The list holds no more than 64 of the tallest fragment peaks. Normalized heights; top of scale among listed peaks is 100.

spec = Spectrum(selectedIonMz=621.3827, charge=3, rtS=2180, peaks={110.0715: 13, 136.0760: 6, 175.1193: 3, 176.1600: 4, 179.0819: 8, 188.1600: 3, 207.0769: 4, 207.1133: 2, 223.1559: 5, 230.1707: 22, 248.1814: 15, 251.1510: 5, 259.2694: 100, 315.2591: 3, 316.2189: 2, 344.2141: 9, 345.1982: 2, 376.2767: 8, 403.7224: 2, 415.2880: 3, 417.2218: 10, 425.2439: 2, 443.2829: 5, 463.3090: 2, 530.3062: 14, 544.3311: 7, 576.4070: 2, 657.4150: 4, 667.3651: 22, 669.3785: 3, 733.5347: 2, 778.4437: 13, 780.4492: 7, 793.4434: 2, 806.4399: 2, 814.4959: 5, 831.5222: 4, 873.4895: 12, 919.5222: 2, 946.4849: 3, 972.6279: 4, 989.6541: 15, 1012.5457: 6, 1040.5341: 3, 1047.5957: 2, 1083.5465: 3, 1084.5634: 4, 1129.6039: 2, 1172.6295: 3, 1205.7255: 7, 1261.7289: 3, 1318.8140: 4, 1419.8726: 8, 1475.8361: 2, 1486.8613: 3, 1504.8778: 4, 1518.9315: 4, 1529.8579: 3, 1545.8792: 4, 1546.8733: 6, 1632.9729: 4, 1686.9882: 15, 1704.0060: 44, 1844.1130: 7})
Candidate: [TMT6plex]-NVTLTDQQK[TMT6plex]K[TMT6plex]
Confidence: 99%
Molecular formula: C73[13C]12H147N18[15N]3O24; Calculated mass: 1861.1241 Da; Explained intensity: 24%; Backbone bonds with an ion: 7 of 9; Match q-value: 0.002; From protein: Uncharacterized protein YckD (yckD, P42402); Position in protein: 36-45; Protein's organism: Bacillus subtilis; Specificity: one end was not made by the enzyme; Residues whose order the peaks leave open: T5-D6
Interpreted peaks:
tag ion 230.1707
a1 316.2189
b1 344.2141
y1 376.2767
a2 415.2880
b2 443.2829
b3 544.3311
b4 657.4150
y2 733.5347
b6 873.4895
y4-NH3 972.6279
y4 989.6541
b8 1129.6039
y6 1205.7255
y7 1318.8140
y8 1419.8726
b9 1486.8613
y9 1518.9315

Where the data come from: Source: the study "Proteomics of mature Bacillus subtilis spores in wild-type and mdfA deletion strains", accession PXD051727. The sample was obtained from Bacillus subtilis PY79. Sample details: strain: PY79; material: mature spores; extract: high pH reversed-phase peptide fraction; fraction: 5. Protease used: trypsin. MS/MS acquired on Orbitrap Fusion.